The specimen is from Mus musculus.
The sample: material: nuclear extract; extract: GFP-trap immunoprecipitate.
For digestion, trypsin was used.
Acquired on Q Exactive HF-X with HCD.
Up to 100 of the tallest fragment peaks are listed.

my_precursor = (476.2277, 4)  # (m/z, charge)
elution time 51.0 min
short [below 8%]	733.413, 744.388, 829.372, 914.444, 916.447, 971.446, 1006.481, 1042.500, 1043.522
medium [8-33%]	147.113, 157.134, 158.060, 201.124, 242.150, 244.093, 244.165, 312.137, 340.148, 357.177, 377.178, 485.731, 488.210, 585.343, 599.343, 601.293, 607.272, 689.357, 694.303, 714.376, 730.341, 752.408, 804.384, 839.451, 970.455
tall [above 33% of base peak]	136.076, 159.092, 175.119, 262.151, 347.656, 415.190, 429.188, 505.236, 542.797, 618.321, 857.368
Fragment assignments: 175.119 y1; 262.151 y2; 377.178 y3; 505.236 y4; 618.321 y5; 689.357 y6; 804.384 y7; 312.137 b6^2+; 694.303 b7; 347.656 b7^2+; 857.368 b8; 429.188 b8^2+; 970.455 b9; 485.731 b9^2+; 607.272 b11^2+; 488.210 y4-17; 601.293 y5-17; 829.372 a8; 242.150 internal-LQ; 244.093 internal-QD; 357.177 internal-LQD; 136.076 Imm-Y
Candidate: HGGHSFAYLQDALQDSR
Probability: 99%
Chemical formula: C82H120N26O27; Theoretical neutral mass: 1900.8816 Da; Mass error: +0.0 ppm; Matched intensity: 68%; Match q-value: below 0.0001; Species: Mus musculus